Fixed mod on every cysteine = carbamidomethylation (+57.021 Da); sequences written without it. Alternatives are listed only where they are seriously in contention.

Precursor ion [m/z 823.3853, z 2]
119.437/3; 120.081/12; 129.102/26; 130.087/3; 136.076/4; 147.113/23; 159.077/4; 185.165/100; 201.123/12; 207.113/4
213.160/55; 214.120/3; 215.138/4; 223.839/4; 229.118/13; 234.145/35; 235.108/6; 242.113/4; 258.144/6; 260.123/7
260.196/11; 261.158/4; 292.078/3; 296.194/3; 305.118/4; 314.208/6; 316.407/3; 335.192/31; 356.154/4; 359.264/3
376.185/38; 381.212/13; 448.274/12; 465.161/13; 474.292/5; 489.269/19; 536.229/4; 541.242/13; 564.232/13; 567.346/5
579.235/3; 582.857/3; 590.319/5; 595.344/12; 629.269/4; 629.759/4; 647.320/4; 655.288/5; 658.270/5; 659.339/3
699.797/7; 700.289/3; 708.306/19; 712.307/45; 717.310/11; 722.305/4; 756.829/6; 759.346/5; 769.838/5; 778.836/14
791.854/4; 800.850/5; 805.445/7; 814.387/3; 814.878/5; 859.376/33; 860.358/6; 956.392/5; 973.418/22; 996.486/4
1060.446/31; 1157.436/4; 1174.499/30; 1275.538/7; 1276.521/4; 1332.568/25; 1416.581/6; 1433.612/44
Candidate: LVTGTNSNFGNCFSK, high
Mods: only the fixed ones | Error: -0.3 ppm | Intensity explained: 67% | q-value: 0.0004 | From protein: Uncharacterized protein (PSYICH_LOCUS15522, A0A9P0D767) | Protein positions: 147-161 | Precursor neutral mass: 1644.756 Da | Residues whose order the peaks leave open: L1-V2
Marked peaks: 147.11 (y1), 234.15 (y2), 381.21 (y3), 541.24 (y4), 655.29 (y5), 712.31 (y6), 859.38 (y7), 973.42 (y8), 1060.45 (y9), 1174.50 (y10), 1275.54 (y11), 1332.57 (y12), 1433.61 (y13), 717.31 (y13^2+), 213.16 (b2), 314.21 (b3), 129.10 (y1-18), 130.09 (y1-17), 956.39 (y8-17), 579.24 (y10-17^2+), 629.27 (y11-18^2+), 629.76 (y11-17^2+), 658.27 (y12-17^2+), 1416.58 (y13-17), 708.31 (y13-18^2+), 296.19 (b3-18), 185.17 (a2), 814.39 (precursor-18^2+), 814.88 (precursor-17^2+), 159.08 (internal TG), 201.12 (internal VT), 207.11 (internal FS-28), 235.11 (internal FS), 242.11 (internal TGT-18), 258.14 (internal VTG), 260.12 (internal TGT), 120.08 (Imm-F)

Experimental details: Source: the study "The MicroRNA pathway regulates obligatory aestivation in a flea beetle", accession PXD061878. The sample analysed here came from Psylliodes chrysocephalus. Peptides were generated by digestion with trypsin. MS/MS on Q Exactive, fragmentation by HCD.